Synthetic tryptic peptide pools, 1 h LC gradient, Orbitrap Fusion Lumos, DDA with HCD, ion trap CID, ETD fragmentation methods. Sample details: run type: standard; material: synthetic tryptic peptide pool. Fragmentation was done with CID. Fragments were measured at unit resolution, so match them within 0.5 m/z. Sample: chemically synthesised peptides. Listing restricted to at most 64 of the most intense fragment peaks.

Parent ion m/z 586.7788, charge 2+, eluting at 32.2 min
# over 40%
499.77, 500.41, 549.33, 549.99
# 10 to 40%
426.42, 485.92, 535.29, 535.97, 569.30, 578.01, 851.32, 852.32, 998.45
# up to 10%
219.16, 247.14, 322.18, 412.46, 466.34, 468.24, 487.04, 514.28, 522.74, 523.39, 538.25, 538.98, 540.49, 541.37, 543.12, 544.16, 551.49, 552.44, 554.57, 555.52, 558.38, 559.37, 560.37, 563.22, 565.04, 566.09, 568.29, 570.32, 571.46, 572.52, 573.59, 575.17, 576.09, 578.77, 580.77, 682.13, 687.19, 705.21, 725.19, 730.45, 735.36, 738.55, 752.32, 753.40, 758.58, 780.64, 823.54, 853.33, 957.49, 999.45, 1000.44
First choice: SQDHFHVFVG (99%)
Modified residues: none
Monoisotopic mass: 1171.5411 Da
Matched intensity: 46%
Bonds covered: 7 of 9
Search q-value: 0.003
Neutral mass: 1171.543 Da
Stretches of unproven order: S1-Q2, D3-H4
Interpreted peaks:
b9 2+	549.33
b8 2+	499.77
b7	851.32
precursor-H2O 2+	578.01
b7 2+	426.42
b8	998.45
b7 isotope	852.32
b8 isotope	999.45
b6	752.32
y5	558.38
y3	322.18
b6 isotope	753.40
b6-NH3	735.36
y8	957.49
b4	468.24